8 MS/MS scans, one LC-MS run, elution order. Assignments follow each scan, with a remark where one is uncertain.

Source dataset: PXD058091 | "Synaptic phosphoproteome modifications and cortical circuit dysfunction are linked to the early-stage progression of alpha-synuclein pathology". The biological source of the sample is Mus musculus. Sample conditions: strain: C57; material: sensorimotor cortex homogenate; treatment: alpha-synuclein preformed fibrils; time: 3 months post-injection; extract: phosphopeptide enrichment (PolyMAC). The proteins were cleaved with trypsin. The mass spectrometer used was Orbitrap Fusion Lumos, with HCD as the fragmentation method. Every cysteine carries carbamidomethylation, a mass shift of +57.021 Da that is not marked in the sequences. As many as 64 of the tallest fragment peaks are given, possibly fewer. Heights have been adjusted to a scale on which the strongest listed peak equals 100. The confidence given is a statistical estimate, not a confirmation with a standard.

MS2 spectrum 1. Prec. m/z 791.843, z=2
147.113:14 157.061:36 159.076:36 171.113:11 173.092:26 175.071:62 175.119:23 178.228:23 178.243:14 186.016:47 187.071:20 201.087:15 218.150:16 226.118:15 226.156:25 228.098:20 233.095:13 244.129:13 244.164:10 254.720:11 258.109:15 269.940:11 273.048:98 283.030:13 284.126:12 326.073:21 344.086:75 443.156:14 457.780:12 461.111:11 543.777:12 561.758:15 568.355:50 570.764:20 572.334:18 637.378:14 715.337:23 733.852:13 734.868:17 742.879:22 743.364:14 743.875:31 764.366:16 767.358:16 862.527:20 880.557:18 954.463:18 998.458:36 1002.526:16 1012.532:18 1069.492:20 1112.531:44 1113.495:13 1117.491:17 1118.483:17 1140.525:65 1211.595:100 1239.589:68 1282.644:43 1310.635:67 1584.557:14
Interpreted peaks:
- 186.016: y1 +S[Phospho]
- 273.048: y2 +S
- 344.086: y3 +A
- 443.156: y4 +V
- 187.071: b2 +GE
- 258.109: b3 +A
- 715.337: b7
- 998.458: b10 +PGE
- 1069.492: b11 +A
- 1140.525: b12 +A
- 570.764: b12^2
- 1239.589: b13 +V
- 1310.635: b14 +A
- 175.071: y2-H3PO4
- 326.073: y3-H2O
- 561.758: b12-H2O^2
- 159.076: a2
- 1112.531: a12
- 1211.595: a13
- 1282.644: a14
- 171.113: internal AV
- 173.092: internal AT
- 201.087: internal EA
- 226.118: internal ATA-H2O
- 244.129: internal ATA
- 284.126: internal PGE
Potential peptides:
- GEATAERPGEAAVASS[Phospho] 0.85
- GEATAERPGEAAVAS[Phospho]S 0.15
The doubt is over which residue is modified.
Share of listed intensity explained: 61%; Bond coverage: 9 of 15; Protein's organism: Mus musculus; Neutral mass: 1581.671 Da

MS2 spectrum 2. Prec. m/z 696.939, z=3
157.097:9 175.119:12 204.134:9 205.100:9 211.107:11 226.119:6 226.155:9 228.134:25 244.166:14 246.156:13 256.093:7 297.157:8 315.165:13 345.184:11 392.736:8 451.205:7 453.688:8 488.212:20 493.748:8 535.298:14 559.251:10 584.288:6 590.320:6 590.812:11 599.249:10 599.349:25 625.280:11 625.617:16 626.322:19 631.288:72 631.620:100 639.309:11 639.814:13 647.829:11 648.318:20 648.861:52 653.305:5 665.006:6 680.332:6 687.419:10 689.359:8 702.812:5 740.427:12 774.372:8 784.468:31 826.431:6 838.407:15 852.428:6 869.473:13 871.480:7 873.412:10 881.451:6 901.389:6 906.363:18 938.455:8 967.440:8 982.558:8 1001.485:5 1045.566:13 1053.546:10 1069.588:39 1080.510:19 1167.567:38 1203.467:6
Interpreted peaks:
- 175.119: y1 +R
- 246.156: y2 +A
- 689.359: y6
- 345.184: y6^2
- 488.212: b4
- 559.251: b5 +A
- 873.412: y8-H3PO4
- 493.748: y9-H3PO4^2
- 906.363: b8-H3PO4
- 453.688: b8-H3PO4^2
Potential peptides:
- RDTDAYS[Phospho]DLS[Phospho]DGEKEAR picked at isotope +1 0.70
- something unlisted 0.30
Neutral mass: 2087.795 Da (M+1 peak)

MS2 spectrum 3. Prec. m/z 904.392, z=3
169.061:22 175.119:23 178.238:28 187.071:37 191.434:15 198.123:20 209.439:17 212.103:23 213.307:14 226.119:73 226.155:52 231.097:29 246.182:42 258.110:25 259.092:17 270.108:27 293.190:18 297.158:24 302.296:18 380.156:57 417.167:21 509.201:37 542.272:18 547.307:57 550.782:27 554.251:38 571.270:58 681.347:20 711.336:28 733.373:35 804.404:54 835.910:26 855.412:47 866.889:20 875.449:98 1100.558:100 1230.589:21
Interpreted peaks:
- 246.182: y2 +VK
- 547.307: y5 +ATE
- 733.373: y7 +AD
- 804.404: y8 +A
- 875.449: y9 +A
- 1100.558: y11 +PQ
- 550.782: y11^2
- 835.910: y16^2
- 187.071: b2 +EG
- 258.110: b3 +A
- 542.272: y11-NH3^2
- 169.061: b2-H2O
- 198.123: internal PQ-CO
- 226.119: internal PQ
- 226.155: internal PK
- 231.097: internal TE
- 259.092: internal EE
- 297.158: internal PQA
- 571.270: internal PKESE
Potential peptides:
- EGAGTEEEGT[Phospho]PKESEPQAAADATEVK 0.55
- EGAGT[Phospho]EEEGTPKESEPQAAADATEVK 0.30
- something unlisted 0.15
The doubt is over which residue is modified.
Protein's organism: Mus musculus; Neutral mass: 2710.154 Da

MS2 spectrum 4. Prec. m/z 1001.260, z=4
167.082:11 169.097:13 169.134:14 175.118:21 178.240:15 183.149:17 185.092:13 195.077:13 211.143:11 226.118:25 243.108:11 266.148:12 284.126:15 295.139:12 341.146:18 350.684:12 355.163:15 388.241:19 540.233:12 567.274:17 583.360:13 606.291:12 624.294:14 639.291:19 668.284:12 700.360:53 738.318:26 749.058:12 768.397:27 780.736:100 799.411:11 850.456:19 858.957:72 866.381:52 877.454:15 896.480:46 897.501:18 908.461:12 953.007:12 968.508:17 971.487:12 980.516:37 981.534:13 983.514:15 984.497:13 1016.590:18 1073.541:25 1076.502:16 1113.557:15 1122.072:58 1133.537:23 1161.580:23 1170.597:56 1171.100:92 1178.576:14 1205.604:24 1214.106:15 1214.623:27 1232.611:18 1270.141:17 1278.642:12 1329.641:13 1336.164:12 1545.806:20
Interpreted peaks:
- 175.118: y1 +R
- 388.241: y3 +GR
- 858.957: y16^2
- 980.516: y19^2 +GSV
- 1073.541: y21^2 +GE
- 1122.072: y22^2 +P
- 1170.597: y23^2 +P
- 780.736: y23^3
- 1214.106: y24^2 +S
- 738.318: b6
- 866.381: b8 +GA
- 1076.502: b10 +PI
- 1133.537: b11 +G
- 567.274: b11^2
- 1232.611: b12 +V
- 1178.576: y10-H2O
- 1545.806: y14-NH3
- 1113.557: y22-NH3^2
- 1161.580: y23-H2O^2
- 1205.604: y24-NH3^2
- 169.097: b2-H3PO4
- 768.397: b8-H3PO4
- 1171.100: b25-H3PO4^2
- 167.082: internal SP-H2O
- 183.149: internal PI-CO
- 185.092: internal SP
- 211.143: internal PI
- 226.118: internal GAP
- 284.126: internal PGE
- 341.146: internal DGAP
Potential peptides:
- VS[Phospho]RSLDGAPIGVVDQSPPGEGSVPGPGVISYTTIQDGRR picked at isotope +1 0.65
- VSRS[Phospho]LDGAPIGVVDQSPPGEGSVPGPGVISYTTIQDGRR picked at isotope +1 0.20
- something unlisted 0.15
The doubt is over which residue is modified.
Protein's organism: Mus musculus; Neutral mass: 4001.011 Da (M+1 peak)

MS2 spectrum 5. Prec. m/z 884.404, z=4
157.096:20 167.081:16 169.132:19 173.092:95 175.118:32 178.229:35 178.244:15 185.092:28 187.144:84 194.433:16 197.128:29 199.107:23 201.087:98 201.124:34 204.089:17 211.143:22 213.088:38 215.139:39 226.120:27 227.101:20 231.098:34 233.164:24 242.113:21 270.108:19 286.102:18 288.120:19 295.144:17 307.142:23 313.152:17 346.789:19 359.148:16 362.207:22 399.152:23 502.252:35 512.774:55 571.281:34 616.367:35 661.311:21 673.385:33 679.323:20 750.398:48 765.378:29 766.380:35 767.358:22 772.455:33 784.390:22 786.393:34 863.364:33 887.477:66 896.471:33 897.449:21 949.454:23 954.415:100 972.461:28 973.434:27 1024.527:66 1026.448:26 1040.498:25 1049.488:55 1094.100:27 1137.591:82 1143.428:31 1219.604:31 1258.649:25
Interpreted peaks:
- 616.367: y6
- 673.385: y7 +G
- 772.455: y8 +V
- 887.477: y9 +D
- 1024.527: y10 +H
- 512.774: y10^2
- 896.471: y17^2
- 972.461: y27^3
- 201.087: b2 +AE
- 954.415: b26^3
- 1049.488: y19-NH3^2
- 173.092: a2
- 270.108: internal ETG-H2O
- 288.120: internal ETG
- 313.152: internal GPGT
Potential peptides:
- AEETGMSSEDDGLPRS[Phospho]PPEMSLLHDVGPGTTIK picked at isotope +1 0.40
- AEETGMS[Phospho]SEDDGLPRSPPEMSLLHDVGPGTTIK picked at isotope +1 0.15
- AEET[Phospho]GMSSEDDGLPRSPPEMSLLHDVGPGTTIK picked at isotope +1 0.15
- AEETGMSS[Phospho]EDDGLPRSPPEMSLLHDVGPGTTIK picked at isotope +1 0.15
- something unlisted 0.15
The doubt is over which residue is modified.
Protein's organism: Mus musculus; Neutral mass: 3533.587 Da (M+1 peak)

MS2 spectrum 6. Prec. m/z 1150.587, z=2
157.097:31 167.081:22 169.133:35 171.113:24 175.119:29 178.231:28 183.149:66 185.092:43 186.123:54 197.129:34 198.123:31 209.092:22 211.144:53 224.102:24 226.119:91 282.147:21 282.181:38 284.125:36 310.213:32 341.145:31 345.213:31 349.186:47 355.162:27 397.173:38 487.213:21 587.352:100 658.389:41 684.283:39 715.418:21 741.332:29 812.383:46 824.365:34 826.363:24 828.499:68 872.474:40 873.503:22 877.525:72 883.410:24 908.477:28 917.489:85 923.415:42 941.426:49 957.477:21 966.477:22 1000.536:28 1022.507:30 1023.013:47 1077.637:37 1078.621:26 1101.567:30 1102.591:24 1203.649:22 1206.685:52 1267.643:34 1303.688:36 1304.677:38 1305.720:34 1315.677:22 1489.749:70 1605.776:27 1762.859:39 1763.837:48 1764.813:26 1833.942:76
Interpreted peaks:
- 175.119: y1 +R
- 587.352: y5
- 872.474: y8 +GLD
- 1102.591: y10 +TQ[Deamidated]
- 1304.677: y12 +TT
- 1605.776: y15 +DGE
- 1763.837: y17 +GT
- 1023.013: y20^2 +PLA
- 157.097: b2 +GV
Potential peptides:
- GVVPLAGTDGETTTQ[Deamidated]GLDGLLER 0.25
- GVVPLAGTDGETTTQGLDGLLER picked at isotope +1 0.15
- something unlisted 0.60
The 1 Da shift has two readings: isotope or deamidation.
Neutral mass: 2299.159 Da

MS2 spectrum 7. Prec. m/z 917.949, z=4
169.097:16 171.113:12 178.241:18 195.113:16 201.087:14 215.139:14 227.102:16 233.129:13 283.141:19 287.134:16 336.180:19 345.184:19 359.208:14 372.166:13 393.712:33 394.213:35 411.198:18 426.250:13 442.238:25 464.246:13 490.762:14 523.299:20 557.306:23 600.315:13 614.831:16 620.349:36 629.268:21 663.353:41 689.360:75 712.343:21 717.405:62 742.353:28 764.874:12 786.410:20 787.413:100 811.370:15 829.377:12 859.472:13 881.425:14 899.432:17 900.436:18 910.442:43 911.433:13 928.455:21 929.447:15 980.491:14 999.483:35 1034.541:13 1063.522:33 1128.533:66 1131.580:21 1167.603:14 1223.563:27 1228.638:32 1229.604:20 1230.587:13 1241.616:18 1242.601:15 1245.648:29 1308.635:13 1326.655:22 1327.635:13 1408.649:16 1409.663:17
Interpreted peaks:
- 426.250: y4
- 523.299: y5 +P
- 620.349: y6 +P
- 717.405: y7 +P
- 359.208: y7^2
- 712.343: y13^2
- 171.113: b2 +GI
- 859.472: b9
- 393.712: y8-H3PO4^2
- 1034.541: y10-H3PO4
- 1131.580: y11-H3PO4
- 1228.638: y12-H3PO4
- 1308.635: y12-H2O
- 614.831: y12-H3PO4^2
- 663.353: y13-H3PO4^2
- 557.306: internal PPPPPA
- 394.213: y8-H3PO4^2 iso1
Potential peptides:
- GIPPPPQTAPPPPPAPYYFDSGPPPTFS[Phospho]PPPPPGR picked at isotope +1 0.75
- GIPPPPQTAPPPPPAPYYFDSGPPPT[Phospho]FSPPPPPGR picked at isotope +1 0.15
The doubt is over which residue is modified.
Protein's organism: Mus musculus; Neutral mass: 3667.767 Da (M+1 peak)

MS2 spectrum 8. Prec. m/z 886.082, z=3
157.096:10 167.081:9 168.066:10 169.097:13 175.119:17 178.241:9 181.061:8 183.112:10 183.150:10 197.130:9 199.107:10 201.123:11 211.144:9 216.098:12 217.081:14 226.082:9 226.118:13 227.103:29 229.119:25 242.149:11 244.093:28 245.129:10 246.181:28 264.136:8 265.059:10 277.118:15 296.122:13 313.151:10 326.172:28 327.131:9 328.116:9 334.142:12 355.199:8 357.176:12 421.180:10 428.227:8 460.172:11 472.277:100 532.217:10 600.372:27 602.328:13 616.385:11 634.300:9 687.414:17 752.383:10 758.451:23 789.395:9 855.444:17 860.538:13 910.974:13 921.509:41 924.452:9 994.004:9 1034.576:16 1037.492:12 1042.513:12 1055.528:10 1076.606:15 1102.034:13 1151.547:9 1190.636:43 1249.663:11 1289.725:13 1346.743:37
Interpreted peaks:
- 246.181: y2 +VK
- 472.277: y4 +PE
- 600.372: y5 +K
- 860.538: y7 +FL
- 1076.606: y9 +SE
- 1190.636: y10 +N
- 1289.725: y11 +V
- 1042.513: y17^2
- 229.119: b2 +ID
- 357.176: b3 +Q
- 855.444: y15-H3PO4^2
- 201.123: a2
- 326.172: internal PEV
- 334.142: internal FEG
- 355.199: internal KPE
Potential peptides:
- IDQSEFEGFS[Phospho]FVNSEFLKPEVK 0.90
- IDQS[Phospho]EFEGFSFVNSEFLKPEVK 0.05
The doubt is over which residue is modified.
Share of listed intensity explained: 36%; Bond coverage: 10 of 21; Protein's organism: Mus musculus; Neutral mass: 2655.224 Da